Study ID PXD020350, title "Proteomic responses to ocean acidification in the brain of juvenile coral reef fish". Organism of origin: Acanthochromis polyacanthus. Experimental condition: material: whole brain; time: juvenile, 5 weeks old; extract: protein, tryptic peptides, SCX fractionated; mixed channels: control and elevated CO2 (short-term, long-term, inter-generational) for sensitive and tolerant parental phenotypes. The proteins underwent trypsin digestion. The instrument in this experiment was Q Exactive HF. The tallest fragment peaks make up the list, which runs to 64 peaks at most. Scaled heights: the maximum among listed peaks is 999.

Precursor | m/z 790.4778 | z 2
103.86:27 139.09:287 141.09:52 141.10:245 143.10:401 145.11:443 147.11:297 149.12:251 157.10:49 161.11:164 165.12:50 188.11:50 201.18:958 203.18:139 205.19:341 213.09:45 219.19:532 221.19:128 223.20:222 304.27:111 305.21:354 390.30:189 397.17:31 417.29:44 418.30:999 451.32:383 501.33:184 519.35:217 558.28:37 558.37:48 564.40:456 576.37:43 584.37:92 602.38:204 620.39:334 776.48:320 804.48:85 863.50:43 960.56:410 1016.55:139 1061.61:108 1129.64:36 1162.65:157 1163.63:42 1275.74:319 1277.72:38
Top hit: (+304.21)-LTTPSPDLK(+304.21)
Chance of being right: 99%
Chemical formula: C57[13C]14H122N16[15N]2O21; Monoisotopic mass: 1578.9442 Da; Intensity explained: 43%; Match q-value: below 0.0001; Species: Acanthochromis polyacanthus; Observed mass: 1578.941 Da
Fragment ions:
103.86 27 ?
139.09 287 ?
141.09 52 ?
141.10 245 ?
143.10 401 ?
145.11 443 ?
147.11 297 ?
149.12 251 ?
157.10 49 ?
161.11 164 ?
165.12 50 ?
188.11 50 ?
201.18 958 ?
203.18 139 ?
205.19 341 ?
213.09 45 internal PD
219.19 532 ?
221.19 128 ?
223.20 222 ?
304.27 111 ?
305.21 354 ?
390.30 189 a1
397.17 31 internal PSPD
417.29 44 ?
418.30 999 b1
451.32 383 y1
501.33 184 b2-H2O
519.35 217 b2
558.28 37 ?
558.37 48 ?
564.40 456 y2
576.37 43 ?
584.37 92 ?
602.38 204 b3-H2O
620.39 334 b3
776.48 320 y4
804.48 85 b5
863.50 43 y5
960.56 410 y6
1016.55 139 b7
1061.61 108 y7
1129.64 36 b8
1162.65 157 y8
1163.63 42 ?
1275.74 319 ?
1277.72 38 ?